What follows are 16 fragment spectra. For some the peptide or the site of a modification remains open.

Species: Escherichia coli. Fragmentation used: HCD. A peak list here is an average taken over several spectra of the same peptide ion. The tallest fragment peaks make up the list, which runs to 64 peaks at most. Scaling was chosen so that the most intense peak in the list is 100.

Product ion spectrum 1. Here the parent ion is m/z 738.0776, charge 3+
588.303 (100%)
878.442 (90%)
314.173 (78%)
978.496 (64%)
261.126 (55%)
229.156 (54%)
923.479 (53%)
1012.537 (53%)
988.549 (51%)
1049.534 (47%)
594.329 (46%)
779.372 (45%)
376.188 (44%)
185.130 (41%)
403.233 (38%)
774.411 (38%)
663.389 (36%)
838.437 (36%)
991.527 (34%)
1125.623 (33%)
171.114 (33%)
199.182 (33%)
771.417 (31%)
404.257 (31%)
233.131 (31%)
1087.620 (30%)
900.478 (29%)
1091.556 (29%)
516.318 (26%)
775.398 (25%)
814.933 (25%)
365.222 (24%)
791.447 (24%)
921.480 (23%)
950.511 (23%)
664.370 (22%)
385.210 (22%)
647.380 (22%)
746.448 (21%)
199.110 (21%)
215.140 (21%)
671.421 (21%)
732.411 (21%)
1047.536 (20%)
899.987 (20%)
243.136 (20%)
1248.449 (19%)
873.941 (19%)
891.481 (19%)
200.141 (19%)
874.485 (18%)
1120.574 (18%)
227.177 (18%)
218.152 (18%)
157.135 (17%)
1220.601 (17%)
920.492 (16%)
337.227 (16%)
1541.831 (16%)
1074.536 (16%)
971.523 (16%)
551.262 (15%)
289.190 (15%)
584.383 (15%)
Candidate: KALTGLSPDEIVNQVKDSGLK (99%)
Ion assignments:
ion	m/z
b2	200.141
y4	404.257
b6	584.383
y6	647.380
precursor-NH3+++	732.411
y7	746.448
y14++	771.417
y15++	814.933
y17-NH3++	891.481
y17++	899.987
y17++ isotope	900.478
y18++	950.511
y9-NH3	971.523
y9	988.549
b10	1012.537
y10	1087.620
b11	1125.623
y14	1541.831

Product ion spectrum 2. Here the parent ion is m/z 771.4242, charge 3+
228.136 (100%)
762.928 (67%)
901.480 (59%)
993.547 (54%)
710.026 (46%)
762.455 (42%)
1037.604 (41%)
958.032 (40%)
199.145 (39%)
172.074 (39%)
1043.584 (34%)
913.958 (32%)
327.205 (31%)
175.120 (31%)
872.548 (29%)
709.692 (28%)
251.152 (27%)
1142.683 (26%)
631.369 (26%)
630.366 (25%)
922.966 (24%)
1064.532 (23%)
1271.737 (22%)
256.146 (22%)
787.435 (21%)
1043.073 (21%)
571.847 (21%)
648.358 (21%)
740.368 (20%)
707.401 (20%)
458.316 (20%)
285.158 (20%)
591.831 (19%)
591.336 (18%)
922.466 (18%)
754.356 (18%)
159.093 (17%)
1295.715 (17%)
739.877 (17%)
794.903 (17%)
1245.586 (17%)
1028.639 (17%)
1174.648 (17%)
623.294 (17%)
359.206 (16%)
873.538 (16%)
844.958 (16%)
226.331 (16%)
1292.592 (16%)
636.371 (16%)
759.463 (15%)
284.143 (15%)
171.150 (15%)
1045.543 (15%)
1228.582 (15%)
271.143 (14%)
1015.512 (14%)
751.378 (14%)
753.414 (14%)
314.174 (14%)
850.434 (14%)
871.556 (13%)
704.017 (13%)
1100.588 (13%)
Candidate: INVALNNGTLQHPVKGVHTGSR (90%)
Ion assignments:
ion	m/z
y1	175.120
b2	228.136
int. NVA	285.158
b3	327.205
y15++	787.435
y17++	901.480
y18++	958.032
y19++	993.547
y10	1037.604
y20++	1043.073
y20++ isotope	1043.584
y11	1174.648

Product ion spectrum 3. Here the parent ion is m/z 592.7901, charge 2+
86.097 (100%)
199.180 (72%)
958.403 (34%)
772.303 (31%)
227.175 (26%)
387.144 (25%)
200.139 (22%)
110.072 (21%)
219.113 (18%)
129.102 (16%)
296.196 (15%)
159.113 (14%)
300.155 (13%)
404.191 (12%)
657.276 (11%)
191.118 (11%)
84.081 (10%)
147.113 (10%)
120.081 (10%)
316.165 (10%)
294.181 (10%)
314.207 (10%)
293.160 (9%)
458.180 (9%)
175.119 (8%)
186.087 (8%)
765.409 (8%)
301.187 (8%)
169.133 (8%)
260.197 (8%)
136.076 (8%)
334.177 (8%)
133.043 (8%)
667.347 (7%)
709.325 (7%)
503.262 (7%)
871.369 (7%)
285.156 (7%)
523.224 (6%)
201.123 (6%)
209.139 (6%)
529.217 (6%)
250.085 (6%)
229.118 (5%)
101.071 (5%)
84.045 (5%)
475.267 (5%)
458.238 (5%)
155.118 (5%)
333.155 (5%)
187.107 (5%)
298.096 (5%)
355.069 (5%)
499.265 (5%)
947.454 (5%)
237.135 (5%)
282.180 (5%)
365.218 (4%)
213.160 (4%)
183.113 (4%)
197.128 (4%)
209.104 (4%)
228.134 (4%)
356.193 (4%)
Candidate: IISVN(deam)GAAAHC(cam)A (99%)
Ion assignments:
ion	m/z
imm L/I	86.097
imm H	110.072
imm C(cam)	133.043
int. SV-CO	159.113
int. IS-H2O	183.113
int. SV	187.107
a2	199.180
int. IS	201.123
int. AH	209.104
b2	227.175
y2	250.085
b3-H2O	296.196
int. HC(cam)	298.096
b3	314.207
y3	387.144
y4	458.180
y5	529.217
y7	657.276
y8	772.303
y9	871.369
y10	958.403

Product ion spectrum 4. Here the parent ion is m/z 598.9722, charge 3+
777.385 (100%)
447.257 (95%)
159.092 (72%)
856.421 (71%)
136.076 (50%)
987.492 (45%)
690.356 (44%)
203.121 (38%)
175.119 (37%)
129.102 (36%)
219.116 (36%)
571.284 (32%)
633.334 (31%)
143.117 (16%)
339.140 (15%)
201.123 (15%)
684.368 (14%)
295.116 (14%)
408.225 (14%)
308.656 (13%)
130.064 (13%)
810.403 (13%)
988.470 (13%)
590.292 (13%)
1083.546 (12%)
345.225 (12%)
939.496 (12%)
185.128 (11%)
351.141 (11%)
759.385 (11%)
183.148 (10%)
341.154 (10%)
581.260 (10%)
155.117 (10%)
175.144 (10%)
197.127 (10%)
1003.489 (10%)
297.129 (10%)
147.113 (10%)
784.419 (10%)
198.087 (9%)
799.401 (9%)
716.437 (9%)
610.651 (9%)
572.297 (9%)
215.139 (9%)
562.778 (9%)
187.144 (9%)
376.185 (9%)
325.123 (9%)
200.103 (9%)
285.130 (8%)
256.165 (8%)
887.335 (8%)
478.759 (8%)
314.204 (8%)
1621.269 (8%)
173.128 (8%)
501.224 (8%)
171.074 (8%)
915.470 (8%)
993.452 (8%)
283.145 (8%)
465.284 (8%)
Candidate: INTPASQGGIGDLYNFK (95%)
Ion assignments:
ion	m/z
y1-H2O	129.102
imm Y	136.076
y1	147.113
y3	408.225
y4	571.284
y5	684.368
y6	799.401
y7	856.421
b10	939.496
y10	1083.546

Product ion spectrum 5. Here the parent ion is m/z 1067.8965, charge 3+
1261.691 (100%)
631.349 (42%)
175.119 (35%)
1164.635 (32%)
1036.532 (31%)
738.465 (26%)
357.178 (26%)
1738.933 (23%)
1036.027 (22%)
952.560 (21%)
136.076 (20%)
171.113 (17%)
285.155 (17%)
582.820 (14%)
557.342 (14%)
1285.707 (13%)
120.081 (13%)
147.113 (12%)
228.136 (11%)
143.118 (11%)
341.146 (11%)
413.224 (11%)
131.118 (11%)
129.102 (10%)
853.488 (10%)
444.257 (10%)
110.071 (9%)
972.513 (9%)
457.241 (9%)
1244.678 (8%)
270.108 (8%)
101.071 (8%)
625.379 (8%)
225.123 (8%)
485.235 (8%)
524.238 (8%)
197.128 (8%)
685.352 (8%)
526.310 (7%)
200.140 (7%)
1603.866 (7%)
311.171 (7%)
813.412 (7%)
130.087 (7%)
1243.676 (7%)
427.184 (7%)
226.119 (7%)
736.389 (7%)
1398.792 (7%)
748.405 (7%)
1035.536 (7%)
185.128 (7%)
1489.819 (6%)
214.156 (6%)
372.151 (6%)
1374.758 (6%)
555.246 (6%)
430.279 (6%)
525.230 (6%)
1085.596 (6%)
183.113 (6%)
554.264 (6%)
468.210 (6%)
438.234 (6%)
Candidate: IQDAGLSQISVTNSAINN(deam)LPPDVDLVITHR (75%) or IQDAGLSQISVTNSAIN(deam)NLPPDVDLVITHR (20%)
The peaks do not settle the modification site.
Ion assignments (best match):
ion	m/z
imm Q	101.071
imm H	110.071
int. GL-CO	143.118
int. GL	171.113
y1	175.119
int. AI	185.128
int. IN-CO	200.140
a2	214.156
b2-NH3	225.123
int. IN	228.136
b3	357.178
int. QDAG	372.151
y3	413.224
int. PDVD	427.184
a5	457.241
b5-NH3	468.210
b5	485.235
int. PPDVD	524.238
y4	526.310
y10++	582.820
y5	625.379
y11++	631.349
b7	685.352
y6	738.465
b8	813.412
y7	853.488
y8	952.560
y19-H2O++	1036.532
y10	1164.635
y11-H2O	1243.676
y11-NH3	1244.678
y11	1261.691
y13	1489.819

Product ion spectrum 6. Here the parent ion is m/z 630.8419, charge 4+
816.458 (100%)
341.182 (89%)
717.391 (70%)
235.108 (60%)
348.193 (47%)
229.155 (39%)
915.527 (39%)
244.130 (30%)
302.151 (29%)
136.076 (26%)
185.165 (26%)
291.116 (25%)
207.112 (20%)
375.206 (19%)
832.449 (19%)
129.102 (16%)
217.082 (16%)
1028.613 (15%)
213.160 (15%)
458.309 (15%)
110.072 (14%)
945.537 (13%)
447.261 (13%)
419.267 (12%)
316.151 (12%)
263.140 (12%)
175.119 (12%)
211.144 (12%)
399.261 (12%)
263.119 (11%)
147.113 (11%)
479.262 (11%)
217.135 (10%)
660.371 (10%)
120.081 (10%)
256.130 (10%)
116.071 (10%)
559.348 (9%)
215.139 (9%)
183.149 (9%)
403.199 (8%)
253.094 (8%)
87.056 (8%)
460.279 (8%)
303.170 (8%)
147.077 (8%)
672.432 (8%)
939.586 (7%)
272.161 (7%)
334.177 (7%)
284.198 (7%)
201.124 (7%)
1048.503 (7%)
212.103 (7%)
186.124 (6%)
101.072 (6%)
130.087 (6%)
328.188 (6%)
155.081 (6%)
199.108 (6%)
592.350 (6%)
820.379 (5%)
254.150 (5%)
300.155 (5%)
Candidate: IIHDLQNPEEPHSAPGILVEALK (90%)
Ion assignments:
ion	m/z
imm N	87.056
imm Q	101.072
imm H	110.072
y1-H2O	129.102
y1-NH3	130.087
y1	147.113
y4	460.279
b4	479.262
y5	559.348
b5	592.350
y6	672.432
y9	939.586

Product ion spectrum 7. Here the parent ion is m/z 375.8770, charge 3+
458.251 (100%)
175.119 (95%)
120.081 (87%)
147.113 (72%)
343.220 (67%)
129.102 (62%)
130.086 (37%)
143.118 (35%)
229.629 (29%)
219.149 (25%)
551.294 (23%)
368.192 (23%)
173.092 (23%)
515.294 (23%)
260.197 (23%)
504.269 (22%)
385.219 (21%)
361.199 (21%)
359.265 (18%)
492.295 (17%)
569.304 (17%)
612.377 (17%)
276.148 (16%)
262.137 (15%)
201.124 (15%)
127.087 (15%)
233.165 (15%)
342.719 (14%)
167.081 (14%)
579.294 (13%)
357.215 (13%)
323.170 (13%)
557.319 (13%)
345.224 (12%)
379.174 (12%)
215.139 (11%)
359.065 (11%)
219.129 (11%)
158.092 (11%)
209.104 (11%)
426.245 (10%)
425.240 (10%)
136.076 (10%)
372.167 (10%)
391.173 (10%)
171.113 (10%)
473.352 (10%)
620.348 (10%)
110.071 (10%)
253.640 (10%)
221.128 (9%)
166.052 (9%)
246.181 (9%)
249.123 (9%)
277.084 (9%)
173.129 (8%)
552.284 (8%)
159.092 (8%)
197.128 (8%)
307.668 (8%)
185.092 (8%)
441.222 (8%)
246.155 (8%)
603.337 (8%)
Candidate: KGAQPSVPWR (99%)
Ion assignments:
ion	m/z
b3-H2O++	120.081
y1-NH3	158.092
imm W	159.092
y1	175.119
y3++	229.629
b6-H2O++	276.148
y2	361.199
b4-NH3	368.192
b4	385.219
y3-NH3	441.222
y3	458.251
b6-H2O	551.294
y4	557.319
b6	569.304

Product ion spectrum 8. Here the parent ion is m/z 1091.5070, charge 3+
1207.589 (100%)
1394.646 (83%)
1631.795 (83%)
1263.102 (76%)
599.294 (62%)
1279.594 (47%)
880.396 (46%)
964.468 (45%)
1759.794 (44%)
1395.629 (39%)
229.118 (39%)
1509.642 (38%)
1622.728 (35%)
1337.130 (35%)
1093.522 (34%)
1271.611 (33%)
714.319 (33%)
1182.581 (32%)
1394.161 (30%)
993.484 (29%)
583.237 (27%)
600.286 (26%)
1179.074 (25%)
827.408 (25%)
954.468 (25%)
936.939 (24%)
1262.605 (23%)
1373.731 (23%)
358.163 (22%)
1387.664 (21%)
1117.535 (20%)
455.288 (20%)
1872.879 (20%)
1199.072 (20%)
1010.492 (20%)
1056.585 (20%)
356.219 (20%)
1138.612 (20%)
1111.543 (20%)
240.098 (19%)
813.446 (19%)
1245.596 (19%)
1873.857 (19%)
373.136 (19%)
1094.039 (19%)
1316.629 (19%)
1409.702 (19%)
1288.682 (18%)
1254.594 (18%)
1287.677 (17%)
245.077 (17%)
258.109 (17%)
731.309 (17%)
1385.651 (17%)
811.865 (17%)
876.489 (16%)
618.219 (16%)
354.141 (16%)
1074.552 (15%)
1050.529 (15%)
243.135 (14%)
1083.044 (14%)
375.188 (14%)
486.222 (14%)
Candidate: IDEQNMQGGNSLLLHLDDWEHLDNYFR (99%)
Ion assignments:
ion	m/z
b2	229.118
int. EQ-H2O	240.098
y3++	243.135
int. DE	245.077
int. EQ	258.109
b3	358.163
int. DEQ	373.136
b4	486.222
b5-NH3	583.237
y4	599.294
y5	714.319
b6	731.309
y12++	811.865
y6	827.408
y13++	880.396
y14++	936.939
y7	964.468
y15++	993.484
y8	1093.522
y19++	1179.074
y20-NH3++	1199.072
y20++	1207.589
y21-NH3++	1263.102
y21++	1271.611
y9	1279.594
y22++	1337.130
b24-H2O++	1385.651
y23++	1394.161
y10	1394.646
y10 isotope	1395.629
y11	1509.642
y12	1622.728
y13	1759.794
y14	1872.879
y14 isotope	1873.857

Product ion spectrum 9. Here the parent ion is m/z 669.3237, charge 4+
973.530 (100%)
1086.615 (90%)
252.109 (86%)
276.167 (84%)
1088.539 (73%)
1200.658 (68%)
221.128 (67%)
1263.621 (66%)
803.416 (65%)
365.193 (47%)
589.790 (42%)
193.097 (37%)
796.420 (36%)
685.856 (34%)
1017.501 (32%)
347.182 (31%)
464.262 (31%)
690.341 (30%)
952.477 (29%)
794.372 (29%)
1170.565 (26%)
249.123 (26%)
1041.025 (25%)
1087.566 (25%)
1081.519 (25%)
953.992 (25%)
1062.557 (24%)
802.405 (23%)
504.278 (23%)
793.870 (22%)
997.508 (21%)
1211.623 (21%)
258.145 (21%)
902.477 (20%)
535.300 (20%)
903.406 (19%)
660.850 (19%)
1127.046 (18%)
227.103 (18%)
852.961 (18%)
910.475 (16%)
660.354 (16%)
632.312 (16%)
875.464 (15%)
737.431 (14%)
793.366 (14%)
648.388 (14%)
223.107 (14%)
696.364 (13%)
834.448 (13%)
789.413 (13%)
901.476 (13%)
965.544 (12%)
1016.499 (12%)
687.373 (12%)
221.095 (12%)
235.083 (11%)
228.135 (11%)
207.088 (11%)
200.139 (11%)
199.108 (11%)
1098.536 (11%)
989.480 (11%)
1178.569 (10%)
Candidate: IGYSGDSSSDISLKPLN(deam)YEQKDEK (60%)
Ion assignments:
ion	m/z
y2-H2O	258.145
b16-NH3++	802.405
y15-NH3++	902.477
y17-NH3++	989.480

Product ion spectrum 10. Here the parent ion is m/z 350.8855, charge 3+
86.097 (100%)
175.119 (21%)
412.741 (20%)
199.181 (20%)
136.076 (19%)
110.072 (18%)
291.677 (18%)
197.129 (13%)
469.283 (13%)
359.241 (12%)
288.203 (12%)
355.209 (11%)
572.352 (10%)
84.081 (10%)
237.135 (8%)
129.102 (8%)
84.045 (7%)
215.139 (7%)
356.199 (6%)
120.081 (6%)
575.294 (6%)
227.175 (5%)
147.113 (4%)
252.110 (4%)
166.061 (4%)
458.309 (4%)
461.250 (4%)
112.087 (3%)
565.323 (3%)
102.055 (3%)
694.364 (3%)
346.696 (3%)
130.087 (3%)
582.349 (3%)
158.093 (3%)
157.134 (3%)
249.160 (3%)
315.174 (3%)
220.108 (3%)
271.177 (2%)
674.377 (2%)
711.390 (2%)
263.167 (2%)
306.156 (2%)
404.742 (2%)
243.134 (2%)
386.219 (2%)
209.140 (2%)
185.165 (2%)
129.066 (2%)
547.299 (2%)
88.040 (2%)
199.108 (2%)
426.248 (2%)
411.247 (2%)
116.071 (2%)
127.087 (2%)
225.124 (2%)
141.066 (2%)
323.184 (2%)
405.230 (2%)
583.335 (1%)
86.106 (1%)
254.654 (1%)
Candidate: ILIEGPPRR (99%)
Ion assignments:
ion	m/z
imm E-H2O	84.045
imm L/I	86.097
imm E	102.055
imm R-NH3	112.087
y1-NH3	158.093
y1	175.119
a2	199.181
int. IE-CO	215.139
int. IE-H2O	225.124
b2	227.175
int. IE	243.134
y4-NH3++	254.654
y4++	263.167
y5++	291.677
y6++	356.199
y3-NH3	411.247
y7++	412.741
y8++	469.283
y5-NH3	565.323
y5	582.349
y6-NH3	694.364
y6	711.390

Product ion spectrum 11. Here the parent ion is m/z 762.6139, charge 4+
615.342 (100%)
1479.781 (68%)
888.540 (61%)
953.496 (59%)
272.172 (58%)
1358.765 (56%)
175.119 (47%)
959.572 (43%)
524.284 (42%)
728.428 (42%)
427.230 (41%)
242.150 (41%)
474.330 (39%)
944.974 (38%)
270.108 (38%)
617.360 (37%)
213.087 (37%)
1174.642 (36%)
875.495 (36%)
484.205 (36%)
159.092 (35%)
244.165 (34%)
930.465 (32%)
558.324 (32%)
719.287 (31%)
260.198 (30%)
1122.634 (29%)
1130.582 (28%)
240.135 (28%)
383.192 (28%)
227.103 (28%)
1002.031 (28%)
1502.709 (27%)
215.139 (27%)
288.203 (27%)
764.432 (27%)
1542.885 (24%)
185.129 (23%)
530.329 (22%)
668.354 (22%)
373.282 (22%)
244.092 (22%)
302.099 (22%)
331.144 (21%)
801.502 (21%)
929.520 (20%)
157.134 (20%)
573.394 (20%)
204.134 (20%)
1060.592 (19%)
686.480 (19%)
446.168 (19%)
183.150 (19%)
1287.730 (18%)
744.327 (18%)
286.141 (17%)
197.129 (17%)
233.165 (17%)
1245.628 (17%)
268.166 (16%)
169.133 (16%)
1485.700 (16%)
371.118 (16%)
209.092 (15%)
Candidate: IC(cam)DC(cam)VAVISN(deam)GELIEQDTVSEVFSHPK (90%)
Ion assignments:
ion	m/z
y2	244.165
b6	719.287
y8	930.465
y10	1130.582
y11	1245.628
y13-NH3	1485.700
y13	1502.709

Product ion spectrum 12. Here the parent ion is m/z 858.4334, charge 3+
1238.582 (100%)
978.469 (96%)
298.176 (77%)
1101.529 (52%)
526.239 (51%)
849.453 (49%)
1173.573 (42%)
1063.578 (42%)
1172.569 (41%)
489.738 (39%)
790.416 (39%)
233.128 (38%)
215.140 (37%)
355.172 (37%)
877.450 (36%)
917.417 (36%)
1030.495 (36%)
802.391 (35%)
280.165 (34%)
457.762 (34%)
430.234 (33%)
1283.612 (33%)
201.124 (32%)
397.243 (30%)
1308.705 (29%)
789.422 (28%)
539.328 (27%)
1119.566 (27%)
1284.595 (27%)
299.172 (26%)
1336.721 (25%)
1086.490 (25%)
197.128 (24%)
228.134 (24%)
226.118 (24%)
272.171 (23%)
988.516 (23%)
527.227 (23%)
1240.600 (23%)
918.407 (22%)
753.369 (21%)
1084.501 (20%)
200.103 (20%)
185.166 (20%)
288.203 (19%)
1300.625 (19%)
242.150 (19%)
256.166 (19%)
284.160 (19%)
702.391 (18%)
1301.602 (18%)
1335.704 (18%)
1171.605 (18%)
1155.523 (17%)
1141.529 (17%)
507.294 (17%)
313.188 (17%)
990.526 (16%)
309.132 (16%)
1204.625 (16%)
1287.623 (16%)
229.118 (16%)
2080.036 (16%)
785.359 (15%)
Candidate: IKREFDAAGISFPYPQMDVNFK (90%)
Ion assignments:
ion	m/z
y8++	489.738
y4	507.294
y6	753.369
b6	789.422
y8	978.469
b9	988.516
y9	1141.529
b11-NH3	1171.605
y10	1238.582
b12	1335.704
b12 isotope	1336.721

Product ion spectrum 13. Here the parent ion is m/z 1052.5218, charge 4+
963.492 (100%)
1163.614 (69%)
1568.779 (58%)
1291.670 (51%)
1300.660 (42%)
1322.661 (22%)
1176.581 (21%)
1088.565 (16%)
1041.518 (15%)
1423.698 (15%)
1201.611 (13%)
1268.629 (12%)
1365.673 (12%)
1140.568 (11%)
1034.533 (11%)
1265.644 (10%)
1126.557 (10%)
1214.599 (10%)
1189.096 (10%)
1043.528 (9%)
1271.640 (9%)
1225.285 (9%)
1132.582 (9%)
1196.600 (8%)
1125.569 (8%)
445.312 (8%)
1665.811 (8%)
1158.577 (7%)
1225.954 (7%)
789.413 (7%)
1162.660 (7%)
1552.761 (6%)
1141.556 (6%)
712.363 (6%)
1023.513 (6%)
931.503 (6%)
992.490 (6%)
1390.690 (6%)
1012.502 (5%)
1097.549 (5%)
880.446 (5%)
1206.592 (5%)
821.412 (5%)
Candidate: IGSFEAALLAYVDRDHAPLMQEIN(deam)QTGGYNDEIEGKLK (60%)
Ion assignments:
ion	m/z
y4	445.312
y13++	712.363
b8	789.413
y8	931.503
b21-NH3++	1141.556
y32+++	1201.611
b22++	1214.599
y33+++	1225.285
y11	1265.644
y12	1322.661
y13	1423.698

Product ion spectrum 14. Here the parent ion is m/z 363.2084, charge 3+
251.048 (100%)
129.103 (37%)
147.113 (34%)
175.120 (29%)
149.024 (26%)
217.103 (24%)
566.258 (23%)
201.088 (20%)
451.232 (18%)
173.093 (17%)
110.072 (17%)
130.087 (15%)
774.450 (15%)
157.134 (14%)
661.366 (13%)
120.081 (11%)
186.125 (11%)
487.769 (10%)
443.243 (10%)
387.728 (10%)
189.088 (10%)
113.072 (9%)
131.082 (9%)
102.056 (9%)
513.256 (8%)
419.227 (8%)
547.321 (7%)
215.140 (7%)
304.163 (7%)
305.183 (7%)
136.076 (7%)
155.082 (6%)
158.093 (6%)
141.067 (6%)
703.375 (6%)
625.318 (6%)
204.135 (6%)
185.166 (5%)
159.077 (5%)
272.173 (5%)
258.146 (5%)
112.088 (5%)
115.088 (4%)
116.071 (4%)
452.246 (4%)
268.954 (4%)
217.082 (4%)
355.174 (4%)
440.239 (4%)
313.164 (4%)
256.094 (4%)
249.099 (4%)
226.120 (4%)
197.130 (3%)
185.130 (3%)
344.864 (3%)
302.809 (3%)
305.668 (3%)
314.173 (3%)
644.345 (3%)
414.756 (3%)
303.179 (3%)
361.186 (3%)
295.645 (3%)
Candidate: IAELNKNTGK (99%)
Ion assignments:
ion	m/z
imm E	102.056
y1-H2O	129.103
y1-NH3	130.087
y1	147.113
a2	157.134
b2	185.130
y2-H2O	186.125
y2	204.135
y3	305.183
b3	314.173
y7++	387.728
y4	419.227
y8-H2O++	443.243
y8++	452.246
y9++	487.769
y5	547.321
y6-NH3	644.345
y6	661.366
y7	774.450

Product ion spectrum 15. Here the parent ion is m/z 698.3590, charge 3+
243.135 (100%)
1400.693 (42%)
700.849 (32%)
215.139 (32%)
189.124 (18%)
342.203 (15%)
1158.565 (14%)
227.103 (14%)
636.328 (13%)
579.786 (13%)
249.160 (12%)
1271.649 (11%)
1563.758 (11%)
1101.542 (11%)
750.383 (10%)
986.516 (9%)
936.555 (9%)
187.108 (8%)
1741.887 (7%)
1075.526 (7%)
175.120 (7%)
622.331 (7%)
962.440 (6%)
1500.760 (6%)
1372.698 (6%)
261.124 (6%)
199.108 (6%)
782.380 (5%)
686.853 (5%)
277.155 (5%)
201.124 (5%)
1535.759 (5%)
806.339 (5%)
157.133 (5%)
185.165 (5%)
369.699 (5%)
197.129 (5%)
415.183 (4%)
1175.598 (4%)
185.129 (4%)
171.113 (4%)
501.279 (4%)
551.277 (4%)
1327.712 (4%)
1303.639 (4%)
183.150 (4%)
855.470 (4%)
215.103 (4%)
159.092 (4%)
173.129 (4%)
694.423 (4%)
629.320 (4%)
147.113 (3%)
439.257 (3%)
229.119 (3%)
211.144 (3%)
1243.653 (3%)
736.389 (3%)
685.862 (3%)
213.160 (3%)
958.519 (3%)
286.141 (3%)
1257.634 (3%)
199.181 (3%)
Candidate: IEVPEVLRPYMN(deam)GLEYIG (90%)
Ion assignments:
ion	m/z
y2-H2O	171.113
y2	189.124
a2	215.139
b2	243.135
int. N(deam)GL	286.141
b3	342.203
int. N(deam)GLE	415.183
b4	439.257
b13++	750.383
b8	936.555
b11	1327.712
b15	1741.887

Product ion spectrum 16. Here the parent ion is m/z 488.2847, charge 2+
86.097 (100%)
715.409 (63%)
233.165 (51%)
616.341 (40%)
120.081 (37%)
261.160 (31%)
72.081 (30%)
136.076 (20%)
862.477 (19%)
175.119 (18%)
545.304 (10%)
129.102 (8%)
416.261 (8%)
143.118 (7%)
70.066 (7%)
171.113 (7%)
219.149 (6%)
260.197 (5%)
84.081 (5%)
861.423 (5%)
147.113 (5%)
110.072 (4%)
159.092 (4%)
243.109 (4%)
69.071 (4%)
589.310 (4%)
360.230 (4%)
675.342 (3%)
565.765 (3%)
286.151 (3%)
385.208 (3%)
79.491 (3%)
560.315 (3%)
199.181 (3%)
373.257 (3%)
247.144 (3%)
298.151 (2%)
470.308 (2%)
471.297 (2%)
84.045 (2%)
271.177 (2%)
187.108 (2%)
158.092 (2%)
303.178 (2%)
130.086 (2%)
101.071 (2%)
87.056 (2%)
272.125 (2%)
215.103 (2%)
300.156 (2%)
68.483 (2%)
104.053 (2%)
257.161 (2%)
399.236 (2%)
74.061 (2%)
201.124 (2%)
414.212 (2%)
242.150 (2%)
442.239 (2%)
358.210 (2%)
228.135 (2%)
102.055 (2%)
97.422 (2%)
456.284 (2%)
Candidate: IFVAELQR (99%)
Ion assignments:
ion	m/z
imm V	72.081
imm E-H2O	84.045
imm L/I	86.097
imm Q	101.071
imm E	102.055
imm F	120.081
int. VA-CO	143.118
y1-NH3	158.092
int. VA	171.113
y1	175.119
int. FV-CO	219.149
a2	233.165
int. LQ	242.150
int. FV	247.144
b2	261.160
y2-NH3	286.151
int. VAE	300.156
y2	303.178
y6++	358.210
b3	360.230
y3-NH3	399.236
y3	416.261
y4	545.304
y5	616.341
y6	715.409
y7	862.477